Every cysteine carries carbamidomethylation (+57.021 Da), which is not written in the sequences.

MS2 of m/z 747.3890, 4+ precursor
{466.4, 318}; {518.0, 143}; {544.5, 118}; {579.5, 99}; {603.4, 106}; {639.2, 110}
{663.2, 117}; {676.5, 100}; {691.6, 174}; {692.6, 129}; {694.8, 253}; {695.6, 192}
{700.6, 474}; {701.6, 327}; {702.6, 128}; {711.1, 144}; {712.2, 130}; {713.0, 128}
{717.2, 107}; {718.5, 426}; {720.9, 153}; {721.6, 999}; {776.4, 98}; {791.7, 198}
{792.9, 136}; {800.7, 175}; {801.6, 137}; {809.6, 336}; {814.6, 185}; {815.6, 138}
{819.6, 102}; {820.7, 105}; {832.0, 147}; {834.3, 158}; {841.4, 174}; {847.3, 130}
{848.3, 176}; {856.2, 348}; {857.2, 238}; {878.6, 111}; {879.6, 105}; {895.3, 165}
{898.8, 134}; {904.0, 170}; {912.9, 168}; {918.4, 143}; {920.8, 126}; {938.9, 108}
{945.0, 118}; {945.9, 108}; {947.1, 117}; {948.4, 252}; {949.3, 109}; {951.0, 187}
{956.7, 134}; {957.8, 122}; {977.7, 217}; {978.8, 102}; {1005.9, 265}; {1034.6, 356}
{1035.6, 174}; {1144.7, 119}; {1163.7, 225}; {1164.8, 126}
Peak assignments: 603.4 (y5); 700.6 (y6); 814.6 (y7); 977.7 (y8); 1034.6 (y9); 1163.7 (y10); 776.4 (y13++); 834.3 (y14++); 898.8 (y15++); 948.4 (y16++); 579.5 (b5); 809.6 (b7); 956.7 (b8); 718.5 (b12++); 856.2 (b14++); 912.9 (b15++); 1005.9 (b17++); 676.5 (b6-H2O); 466.4 (y4 or b4); 518.0 (y9++ or y13+++); 978.8 (y8 isotope); 1035.6 (y9 isotope); 1164.8 (y10 isotope)
Peptide call: K[+8.0142]VETIDDFK[+8.0142]VEDFQIEGYNPHPTIK[+8.0142]
ID confidence: 99%
Other possibilities: none found
Modified residues: a heavy SILAC label on K1, a heavy SILAC label on K9 and a heavy SILAC label on K25
Elemental formula: C117[13C]18H204N26[15N]6O43
Error: +2.8 ppm
Bonds covered: 14 of 24
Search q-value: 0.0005
Protein's organism: Mus musculus
Observed mass: 2985.527 Da

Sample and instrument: Biological source: Mus musculus. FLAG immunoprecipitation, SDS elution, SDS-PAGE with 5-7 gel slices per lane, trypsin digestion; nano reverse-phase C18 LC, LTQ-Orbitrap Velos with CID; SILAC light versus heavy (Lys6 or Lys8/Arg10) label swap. Sample details: material: embryonic stem cells; silac mix: empty vector IP (light) vs Tet1 FLAG IP (heavy). The protease here was trypsin. Setup: LTQ Orbitrap Velos, CID. MS2 resolution: low (0.5 m/z tolerance).